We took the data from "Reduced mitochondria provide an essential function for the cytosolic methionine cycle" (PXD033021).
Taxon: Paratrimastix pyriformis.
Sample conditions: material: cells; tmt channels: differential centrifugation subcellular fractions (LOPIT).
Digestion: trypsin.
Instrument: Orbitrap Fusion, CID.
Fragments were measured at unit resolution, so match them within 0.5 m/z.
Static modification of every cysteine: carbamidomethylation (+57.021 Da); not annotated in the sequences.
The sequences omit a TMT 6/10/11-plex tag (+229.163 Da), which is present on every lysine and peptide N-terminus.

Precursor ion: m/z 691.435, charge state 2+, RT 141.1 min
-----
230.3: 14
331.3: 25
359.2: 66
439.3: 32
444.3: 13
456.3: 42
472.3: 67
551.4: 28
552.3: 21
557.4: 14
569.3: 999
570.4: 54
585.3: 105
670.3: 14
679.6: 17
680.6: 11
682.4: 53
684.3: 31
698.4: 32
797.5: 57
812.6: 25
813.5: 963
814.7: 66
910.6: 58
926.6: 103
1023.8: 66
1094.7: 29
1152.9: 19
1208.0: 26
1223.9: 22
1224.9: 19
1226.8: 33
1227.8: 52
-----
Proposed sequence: ELLLDLPALR
Probability correct: 99%
Modifications: only the fixed ones | Chemical formula: C61[13C]4H113N14[15N]O17 | Theoretical neutral mass: 1380.8543 Da | Share of listed intensity explained: 85% | Backbone bonds with an ion: 6 of 9 | Source protein: F-box domain-containing protein (PAPYR_3496, A0ABQ8UMQ5) | Termini: one end was not made by the enzyme | Residues the ladder does not order: E1-L2, P7-A8, L9-R10
What each peak is: a1 = 331.3, y4-NH3 = 439.3, a2 = 444.3, y4 = 456.3, b2 = 472.3, y5-H2O = 551.4, a3 = 557.4, y5 = 569.3, y5 13C = 570.4, b3 = 585.3, precursor-H2O++ = 682.4, y6 = 684.3, b4 = 698.4, y7 = 797.5, b5 = 813.5, y8 = 910.6, b6 = 926.6, b8 = 1094.7